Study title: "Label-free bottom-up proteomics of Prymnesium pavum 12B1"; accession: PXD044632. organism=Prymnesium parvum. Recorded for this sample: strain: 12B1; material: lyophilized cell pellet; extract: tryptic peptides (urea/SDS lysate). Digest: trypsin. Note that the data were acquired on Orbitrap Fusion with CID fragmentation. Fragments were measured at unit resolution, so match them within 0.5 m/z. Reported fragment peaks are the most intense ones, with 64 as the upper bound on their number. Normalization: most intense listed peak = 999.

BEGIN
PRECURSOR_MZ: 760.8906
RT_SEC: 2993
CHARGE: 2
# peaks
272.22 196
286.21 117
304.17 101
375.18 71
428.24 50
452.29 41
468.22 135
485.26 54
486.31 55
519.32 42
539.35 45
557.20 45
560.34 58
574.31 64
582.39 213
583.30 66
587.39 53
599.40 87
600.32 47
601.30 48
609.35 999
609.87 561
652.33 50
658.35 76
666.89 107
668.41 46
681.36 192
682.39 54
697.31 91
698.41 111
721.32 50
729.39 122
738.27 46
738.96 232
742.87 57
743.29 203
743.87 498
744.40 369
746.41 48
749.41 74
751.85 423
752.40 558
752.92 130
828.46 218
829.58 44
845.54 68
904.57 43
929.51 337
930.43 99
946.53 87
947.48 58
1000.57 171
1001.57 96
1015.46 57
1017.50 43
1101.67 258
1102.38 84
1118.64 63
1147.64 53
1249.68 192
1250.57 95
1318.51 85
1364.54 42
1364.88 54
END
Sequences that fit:
1. STDVTATFVNGRPR (very high, 99%)
Modifications: none | Monoisotopic mass: 1519.7743 Da | Matched intensity: 56% | Backbone bonds with an ion: 11 of 13 | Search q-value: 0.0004 | Protein: Photosystem II reaction center Psb28 protein (AB1Y20_009557, A0AB34K109) | Residues: 131-144 | Taxon: Prymnesium parvum
What each peak is:
272.22  y2
428.24  y3
485.26  y4
599.40  y5
698.41  y6
845.54  y7
946.53  y8
1017.50  y9
1118.64  y10
609.35  y11++
666.89  y12++
304.17  b3
1249.68  b12
468.22  y4-NH3
582.39  y5-NH3
681.36  y6-NH3
828.46  y7-NH3
929.51  y8-NH3
1000.57  y9-NH3
1101.67  y10-NH3
286.21  b3-H2O
486.31  b5-H2O
557.20  b6-H2O
658.35  b7-H2O
904.57  b9-H2O
375.18  a4
751.85  p-H2O++
583.30  y5-NH3 isotope
682.39  y6-NH3 isotope
829.58  y7-NH3 isotope
930.43  y8-NH3 isotope
947.48  y8 isotope
1001.57  y9-NH3 isotope
1250.57  b12 isotope